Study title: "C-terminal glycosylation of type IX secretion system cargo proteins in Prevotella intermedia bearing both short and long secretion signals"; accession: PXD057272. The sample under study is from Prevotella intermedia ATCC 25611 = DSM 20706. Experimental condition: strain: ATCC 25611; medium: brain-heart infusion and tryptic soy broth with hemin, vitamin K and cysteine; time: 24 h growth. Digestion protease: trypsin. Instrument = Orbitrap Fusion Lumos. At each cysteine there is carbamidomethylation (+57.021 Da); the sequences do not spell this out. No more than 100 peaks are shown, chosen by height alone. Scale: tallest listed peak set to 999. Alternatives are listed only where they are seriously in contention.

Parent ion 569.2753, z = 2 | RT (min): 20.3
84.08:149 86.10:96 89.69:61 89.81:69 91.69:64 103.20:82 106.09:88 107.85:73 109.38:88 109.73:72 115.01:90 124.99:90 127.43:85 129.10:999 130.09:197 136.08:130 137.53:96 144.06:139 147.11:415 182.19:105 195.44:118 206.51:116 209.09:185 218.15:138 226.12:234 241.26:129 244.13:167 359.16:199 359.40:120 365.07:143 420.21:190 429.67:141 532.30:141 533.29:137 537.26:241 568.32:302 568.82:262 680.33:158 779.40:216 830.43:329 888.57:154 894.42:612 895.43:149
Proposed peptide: DKDVM(ox)LGTDK
Probability: 0.99
Formula: C46H80N12O19S
Monoisotopic mass: 1136.5383 Da
Precursor mass error: -2.0 ppm
Share of listed intensity explained: 55%
Bonds covered: 6 of 9
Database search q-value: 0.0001
Matched peaks: K-NH3 immonium = 84.08, L/I immonium = 86.10, y1-H2O = 129.10, y1-NH3 = 130.09, y1 = 147.11, b2-H2O = 226.12, b2 = 244.13, b3 = 359.16, y4 = 420.21, y5 = 533.29, y6 = 680.33, y7 = 779.40, y8-CH4SO = 830.43, y8 = 894.42, y8 M+1 = 895.43